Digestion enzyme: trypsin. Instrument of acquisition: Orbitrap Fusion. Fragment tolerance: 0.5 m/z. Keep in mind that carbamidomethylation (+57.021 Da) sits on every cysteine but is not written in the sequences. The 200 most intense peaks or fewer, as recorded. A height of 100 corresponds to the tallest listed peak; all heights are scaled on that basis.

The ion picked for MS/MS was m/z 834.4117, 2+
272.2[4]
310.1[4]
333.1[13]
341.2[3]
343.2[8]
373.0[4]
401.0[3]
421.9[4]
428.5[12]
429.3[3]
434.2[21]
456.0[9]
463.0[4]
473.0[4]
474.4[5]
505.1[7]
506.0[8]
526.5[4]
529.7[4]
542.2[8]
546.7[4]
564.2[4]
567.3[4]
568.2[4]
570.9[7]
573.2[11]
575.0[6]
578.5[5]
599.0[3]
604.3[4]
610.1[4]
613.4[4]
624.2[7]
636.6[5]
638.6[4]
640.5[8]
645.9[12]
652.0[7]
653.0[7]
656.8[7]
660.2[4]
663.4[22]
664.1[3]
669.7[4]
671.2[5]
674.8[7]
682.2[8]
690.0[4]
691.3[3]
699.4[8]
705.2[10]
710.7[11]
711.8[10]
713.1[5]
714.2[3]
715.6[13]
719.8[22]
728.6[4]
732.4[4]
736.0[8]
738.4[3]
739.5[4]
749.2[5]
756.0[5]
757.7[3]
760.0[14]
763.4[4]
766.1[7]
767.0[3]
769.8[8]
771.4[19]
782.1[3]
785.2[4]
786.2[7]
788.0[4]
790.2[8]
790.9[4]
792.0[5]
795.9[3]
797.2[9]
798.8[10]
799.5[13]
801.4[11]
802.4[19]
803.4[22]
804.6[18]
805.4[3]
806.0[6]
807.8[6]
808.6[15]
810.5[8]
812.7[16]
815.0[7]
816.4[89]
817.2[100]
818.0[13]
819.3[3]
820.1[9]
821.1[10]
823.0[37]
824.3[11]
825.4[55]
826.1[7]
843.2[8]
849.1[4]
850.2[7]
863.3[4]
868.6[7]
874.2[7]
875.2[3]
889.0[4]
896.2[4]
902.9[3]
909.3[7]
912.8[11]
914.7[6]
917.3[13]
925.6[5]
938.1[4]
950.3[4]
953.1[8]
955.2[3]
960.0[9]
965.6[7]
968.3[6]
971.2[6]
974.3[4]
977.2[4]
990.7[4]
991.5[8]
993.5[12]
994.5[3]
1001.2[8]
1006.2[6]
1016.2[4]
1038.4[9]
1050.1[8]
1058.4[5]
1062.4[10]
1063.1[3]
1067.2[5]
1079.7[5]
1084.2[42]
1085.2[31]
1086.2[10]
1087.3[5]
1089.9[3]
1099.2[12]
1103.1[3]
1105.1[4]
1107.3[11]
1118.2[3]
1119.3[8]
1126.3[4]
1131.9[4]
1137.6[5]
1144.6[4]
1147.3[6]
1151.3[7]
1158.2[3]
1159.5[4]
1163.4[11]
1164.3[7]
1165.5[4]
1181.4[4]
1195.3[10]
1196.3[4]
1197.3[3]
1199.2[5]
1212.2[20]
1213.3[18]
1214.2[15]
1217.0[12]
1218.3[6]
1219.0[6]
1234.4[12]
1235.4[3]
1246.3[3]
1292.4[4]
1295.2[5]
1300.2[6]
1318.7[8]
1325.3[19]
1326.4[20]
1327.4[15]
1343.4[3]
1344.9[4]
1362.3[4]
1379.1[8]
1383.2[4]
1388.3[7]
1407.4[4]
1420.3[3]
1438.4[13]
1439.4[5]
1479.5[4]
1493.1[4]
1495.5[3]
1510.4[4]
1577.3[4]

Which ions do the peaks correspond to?
333.1 = y(3), 434.2 = y(4), 505.1 = y(5), 652.0 = y(6), 766.1 = y(7), 823.0 = y(8), 1084.2 = y(10), 1212.2 = y(11), 1325.3 = y(12), 663.4 = y(12)²⁺, 1438.4 = y(13), 719.8 = y(13)²⁺, 456.0 = b(4), 1016.2 = b(9), 1163.4 = b(10), 1234.4 = b(11), 1195.3 = y(11)-NH3, 817.2 = a(7), 825.4 = prec-H2O²⁺, 767.0 = y(7) isotope, 1085.2 = y(10) isotope, 1164.3 = b(10) isotope, 1196.3 = y(11)-NH3 isotope, 1213.3 = y(11) isotope, 1235.4 = b(11) isotope, 1439.4 = y(13) isotope

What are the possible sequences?
TQLLQNM(ox)GNFATASR
Est. probability: 0.99
Other candidates: none

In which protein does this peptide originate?
Tyrosinase copper-binding domain-containing protein (KP509_05G098000, A0A8T2URK9), residues 296 to 310.

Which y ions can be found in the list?
y3, y4, y5, y6, y7, y8, y10, y11, y12 and y13.

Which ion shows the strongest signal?
You are looking at a(7) at m/z 817.2, which corresponds to the first 7 residues (TQLLQNM), charge 1+, minus CO.

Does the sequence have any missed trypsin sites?
Count: 0.